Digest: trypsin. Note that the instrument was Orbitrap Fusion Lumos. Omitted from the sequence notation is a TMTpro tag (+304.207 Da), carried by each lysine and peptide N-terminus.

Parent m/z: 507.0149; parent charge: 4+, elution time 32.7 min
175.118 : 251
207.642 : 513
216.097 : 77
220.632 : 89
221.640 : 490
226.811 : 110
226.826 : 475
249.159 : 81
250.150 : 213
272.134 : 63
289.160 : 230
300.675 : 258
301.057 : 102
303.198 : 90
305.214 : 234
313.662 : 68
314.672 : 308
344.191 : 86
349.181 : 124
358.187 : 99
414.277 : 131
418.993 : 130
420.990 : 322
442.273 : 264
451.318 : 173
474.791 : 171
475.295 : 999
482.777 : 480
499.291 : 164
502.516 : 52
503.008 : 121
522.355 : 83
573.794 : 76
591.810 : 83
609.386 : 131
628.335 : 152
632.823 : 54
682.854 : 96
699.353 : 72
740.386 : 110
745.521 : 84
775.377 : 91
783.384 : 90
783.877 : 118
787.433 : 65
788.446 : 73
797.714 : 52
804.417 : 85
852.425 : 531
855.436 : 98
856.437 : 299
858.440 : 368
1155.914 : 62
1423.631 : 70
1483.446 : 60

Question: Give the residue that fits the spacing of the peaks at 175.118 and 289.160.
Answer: A gap of 114.042 fits asparagine (N), residue mass 114.043.

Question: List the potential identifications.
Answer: HGESQW[Dioxidation]NKENR
Reliability: probable, 90%

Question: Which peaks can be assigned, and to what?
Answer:
221.640  b1^2
482.777  y5^2
314.672  b3^2
442.273  b1
175.118  y1
305.214  whole tag
289.160  y2
250.150  b2^2
499.291  b2
628.335  b3
414.277  a1
349.181  b4-H2O^2
783.877  y10-NH3^2
358.187  b4^2
783.384  y10-H2O^2
804.417  b8^2
591.810  y6^2
699.353  y8^2
272.134  y2-NH3
502.516  precursor-H2O^4

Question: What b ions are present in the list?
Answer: b1, b2, b3, b4 and b8.

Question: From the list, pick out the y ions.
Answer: y1, y2, y5, y6 and y8.